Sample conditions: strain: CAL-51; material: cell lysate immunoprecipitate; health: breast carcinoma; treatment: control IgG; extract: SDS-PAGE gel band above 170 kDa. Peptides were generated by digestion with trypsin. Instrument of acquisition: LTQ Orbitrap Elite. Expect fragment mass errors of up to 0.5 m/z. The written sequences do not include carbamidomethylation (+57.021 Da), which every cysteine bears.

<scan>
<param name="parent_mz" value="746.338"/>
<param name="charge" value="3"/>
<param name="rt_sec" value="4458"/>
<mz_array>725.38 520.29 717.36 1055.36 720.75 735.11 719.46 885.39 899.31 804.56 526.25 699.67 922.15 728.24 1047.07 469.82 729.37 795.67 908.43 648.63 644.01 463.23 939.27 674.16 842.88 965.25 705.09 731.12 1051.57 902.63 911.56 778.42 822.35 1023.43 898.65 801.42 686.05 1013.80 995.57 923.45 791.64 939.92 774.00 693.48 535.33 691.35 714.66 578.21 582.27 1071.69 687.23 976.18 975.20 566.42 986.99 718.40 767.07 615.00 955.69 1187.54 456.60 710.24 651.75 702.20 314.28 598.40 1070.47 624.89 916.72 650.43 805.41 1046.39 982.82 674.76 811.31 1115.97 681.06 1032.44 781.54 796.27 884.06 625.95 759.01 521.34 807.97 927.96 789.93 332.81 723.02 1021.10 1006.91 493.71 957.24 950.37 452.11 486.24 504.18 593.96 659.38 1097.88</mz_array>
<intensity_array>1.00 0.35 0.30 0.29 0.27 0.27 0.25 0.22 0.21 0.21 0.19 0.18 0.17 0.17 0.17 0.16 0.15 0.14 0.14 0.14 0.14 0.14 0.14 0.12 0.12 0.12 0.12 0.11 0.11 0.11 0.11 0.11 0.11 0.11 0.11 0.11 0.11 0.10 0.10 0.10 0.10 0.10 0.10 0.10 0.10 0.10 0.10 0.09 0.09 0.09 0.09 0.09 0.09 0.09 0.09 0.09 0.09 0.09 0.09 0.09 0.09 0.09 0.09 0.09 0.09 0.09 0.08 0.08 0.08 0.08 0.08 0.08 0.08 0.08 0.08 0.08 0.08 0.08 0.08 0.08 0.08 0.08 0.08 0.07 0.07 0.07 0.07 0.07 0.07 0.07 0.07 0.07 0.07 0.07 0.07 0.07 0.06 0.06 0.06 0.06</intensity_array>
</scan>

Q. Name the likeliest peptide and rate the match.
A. KTENGM(+15.99)YACDLCDKIFQK
Assignment confidence: secure

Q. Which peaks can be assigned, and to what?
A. 535.33: y4, 593.96: b10²⁺, 650.43: b11²⁺, 659.38: b6-H2O, 699.67: y11²⁺, 778.42: y6, 822.35: b7-H2O, 908.43: b15²⁺, 939.92: y15²⁺, 1051.57: y8

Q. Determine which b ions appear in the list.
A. b10, b11 and b15.